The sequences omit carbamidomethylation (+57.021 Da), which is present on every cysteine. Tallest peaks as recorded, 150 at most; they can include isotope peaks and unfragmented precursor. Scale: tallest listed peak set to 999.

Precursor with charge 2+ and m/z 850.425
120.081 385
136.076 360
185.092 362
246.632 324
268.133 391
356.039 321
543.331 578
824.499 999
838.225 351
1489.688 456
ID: LPSTSDDCPAIGTPLR
Assignment confidence: tentative
Measured neutral mass: 1698.835 Da
Annotated peaks: 543.33 = y5 | 824.50 = y8 | 1489.69 = y14 | 185.09 = int. PS

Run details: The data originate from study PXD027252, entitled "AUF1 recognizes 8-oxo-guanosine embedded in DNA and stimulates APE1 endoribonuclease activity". The sample was taken from Homo sapiens. enzyme=trypsin. The instrument was Q Exactive, and the fragmentation method was HCD.